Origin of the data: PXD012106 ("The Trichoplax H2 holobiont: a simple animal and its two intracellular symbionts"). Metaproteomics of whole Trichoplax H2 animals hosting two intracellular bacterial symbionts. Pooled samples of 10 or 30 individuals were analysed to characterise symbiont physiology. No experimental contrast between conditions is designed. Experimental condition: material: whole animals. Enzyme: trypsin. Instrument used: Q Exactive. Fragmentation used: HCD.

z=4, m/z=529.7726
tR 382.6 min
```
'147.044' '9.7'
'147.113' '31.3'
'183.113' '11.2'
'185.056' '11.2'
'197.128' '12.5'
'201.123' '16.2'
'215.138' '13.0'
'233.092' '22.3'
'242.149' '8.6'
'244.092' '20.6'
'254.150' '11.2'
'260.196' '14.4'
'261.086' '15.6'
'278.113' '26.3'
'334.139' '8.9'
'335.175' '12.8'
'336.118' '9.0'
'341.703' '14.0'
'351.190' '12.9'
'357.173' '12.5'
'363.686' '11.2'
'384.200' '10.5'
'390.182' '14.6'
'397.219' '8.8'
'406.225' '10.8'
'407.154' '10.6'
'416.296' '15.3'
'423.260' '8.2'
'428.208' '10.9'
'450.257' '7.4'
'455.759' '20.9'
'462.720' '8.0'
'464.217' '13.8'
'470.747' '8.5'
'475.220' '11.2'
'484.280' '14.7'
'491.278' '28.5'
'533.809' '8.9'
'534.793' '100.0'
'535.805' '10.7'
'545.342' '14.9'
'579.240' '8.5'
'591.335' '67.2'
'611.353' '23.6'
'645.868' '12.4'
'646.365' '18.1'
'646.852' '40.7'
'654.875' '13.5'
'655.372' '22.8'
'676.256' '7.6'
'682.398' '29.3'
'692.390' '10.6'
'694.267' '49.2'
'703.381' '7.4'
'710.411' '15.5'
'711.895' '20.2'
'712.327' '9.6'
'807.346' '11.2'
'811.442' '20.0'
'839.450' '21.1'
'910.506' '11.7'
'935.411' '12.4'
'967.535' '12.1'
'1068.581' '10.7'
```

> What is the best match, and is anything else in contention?
DDKYGDLQISAVEHELRK
P(correct): 99%

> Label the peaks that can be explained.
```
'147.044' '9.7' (?)
'147.113' '31.3' (y1)
'183.113' '11.2' (int(IS-H2O))
'185.056' '11.2' (?)
'197.128' '12.5' (?)
'201.123' '16.2' (int(IS))
'215.138' '13.0' (?)
'233.092' '22.3' (?)
'242.149' '8.6' (int(LQ))
'244.092' '20.6' (?)
'254.150' '11.2' (?)
'260.196' '14.4' (?)
'261.086' '15.6' (?)
'278.113' '26.3' (?)
'334.139' '8.9' (?)
'335.175' '12.8' (?)
'336.118' '9.0' (int(YGD))
'341.703' '14.0' (y5^2)
'351.190' '12.9' (?)
'357.173' '12.5' (?)
'363.686' '11.2' (?)
'384.200' '10.5' (?)
'390.182' '14.6' (?)
'397.219' '8.8' (y6-H2O^2)
'406.225' '10.8' (y6^2)
'407.154' '10.6' (?)
'416.296' '15.3' (y3)
'423.260' '8.2' (?)
'428.208' '10.9' (?)
'450.257' '7.4' (?)
'455.759' '20.9' (y7^2)
'462.720' '8.0' (?)
'464.217' '13.8' (int(DKYG))
'470.747' '8.5' (?)
'475.220' '11.2' (?)
'484.280' '14.7' (?)
'491.278' '28.5' (y8^2)
'533.809' '8.9' (?)
'534.793' '100.0' (y9^2)
'535.805' '10.7' (?)
'545.342' '14.9' (y4)
'579.240' '8.5' (b5)
'591.335' '67.2' (y10^2)
'611.353' '23.6' (?)
'645.868' '12.4' (?)
'646.365' '18.1' (y11-H2O^2)
'646.852' '40.7' (y11-NH3^2)
'654.875' '13.5' (?)
'655.372' '22.8' (y11^2)
'676.256' '7.6' (b6-H2O)
'682.398' '29.3' (y5)
'692.390' '10.6' (?)
'694.267' '49.2' (b6)
'703.381' '7.4' (?)
'710.411' '15.5' (?)
'711.895' '20.2' (?)
'712.327' '9.6' (?)
'807.346' '11.2' (b7)
'811.442' '20.0' (y6)
'839.450' '21.1' (?)
'910.506' '11.7' (y7)
'935.411' '12.4' (b8)
'967.535' '12.1' (?)
'1068.581' '10.7' (y9)
```
Likely also present: YNEIVKEVSTYIK/3 at m/z 529.29, with y2 260.196, b2 278.113, b3 407.154, y3 423.260, y6 710.411, y7 839.450